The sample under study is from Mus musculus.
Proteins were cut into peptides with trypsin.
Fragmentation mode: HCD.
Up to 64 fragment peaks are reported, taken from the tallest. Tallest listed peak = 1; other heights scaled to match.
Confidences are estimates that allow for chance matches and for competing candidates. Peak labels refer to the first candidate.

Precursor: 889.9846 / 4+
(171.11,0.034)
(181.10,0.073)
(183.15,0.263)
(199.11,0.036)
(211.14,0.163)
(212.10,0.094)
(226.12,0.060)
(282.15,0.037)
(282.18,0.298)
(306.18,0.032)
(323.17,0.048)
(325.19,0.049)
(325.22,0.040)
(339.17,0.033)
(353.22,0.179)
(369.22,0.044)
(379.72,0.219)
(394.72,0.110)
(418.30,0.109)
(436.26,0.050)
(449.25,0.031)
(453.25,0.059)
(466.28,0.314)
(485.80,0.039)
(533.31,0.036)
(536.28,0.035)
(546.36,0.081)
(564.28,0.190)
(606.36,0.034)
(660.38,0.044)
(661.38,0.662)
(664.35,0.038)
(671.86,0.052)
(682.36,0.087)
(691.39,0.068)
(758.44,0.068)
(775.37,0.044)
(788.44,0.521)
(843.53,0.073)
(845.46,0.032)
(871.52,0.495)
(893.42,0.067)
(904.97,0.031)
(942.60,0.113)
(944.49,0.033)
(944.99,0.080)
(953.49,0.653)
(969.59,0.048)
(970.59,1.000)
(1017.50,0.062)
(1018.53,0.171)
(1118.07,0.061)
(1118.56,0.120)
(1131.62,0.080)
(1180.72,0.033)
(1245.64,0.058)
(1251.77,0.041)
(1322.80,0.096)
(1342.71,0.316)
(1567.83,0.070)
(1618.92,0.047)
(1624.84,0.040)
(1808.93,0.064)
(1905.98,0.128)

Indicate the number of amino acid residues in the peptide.
Residues: 31.

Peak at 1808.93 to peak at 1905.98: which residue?
The two peaks differ by 97.05; this matches proline (P), residue mass 97.05.

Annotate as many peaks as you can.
{"b6": 970.59, "b3": 661.38, "y18^2": 953.49, "y7": 788.44, "b5": 871.52, "y12": 1342.71, "y4": 466.28, "int(PIA)": 282.18, "int(PL-CO)": 183.15, "int(PPSGPQ)": 564.28, "int(PIAA)": 353.22, "y9": 1018.53, "int(PL)": 211.14, "y18": 1905.98, "y21^2 iso1": 1118.56, "a6": 942.60, "y7^2": 394.72, "b1": 418.30, "b10": 1322.80, "int(PN)": 212.10, "b2": 546.36, "y18-NH3^2": 944.99, "y10": 1131.62, "a5": 843.53, "int(PT-H2O)": 181.10, "y14": 1567.83, "b4": 758.44, "y6": 691.39, "y17": 1808.93, "y21^2": 1118.07, "int(PQ)": 226.12, "int(QPNL)": 453.25, "y12^2": 671.86, "int(PNL)": 325.19, "int(PQP)": 323.17, "y3": 369.22, "b9": 1251.77, "y15": 1624.84, "int(PPS)": 282.15, "int(PT)": 199.11, "int(PT-CO)": 171.11, "y18-H2O^2": 944.49, "b8": 1180.72, "int(PPSG)": 339.17, "y4-NH3": 449.25, "y17^2": 904.97}

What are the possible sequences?
[TMTpro]-LQDPLVPIAAPTMPPSGPQPNLETPPQPPPR, very strong, 99%

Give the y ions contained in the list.
y3, y4, y6, y7, y9, y10, y12, y14, y15, y17, y18 and y21.

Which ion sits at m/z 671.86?
m/z 671.86 is identified as y12^2, representing the last 12 residues (PNLETPPQPPPR), charge 2+.

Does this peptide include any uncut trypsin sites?
None present.

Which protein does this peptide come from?
Synaptojanin-1 (Synj1, Q8CHC4), residues 1257 to 1287.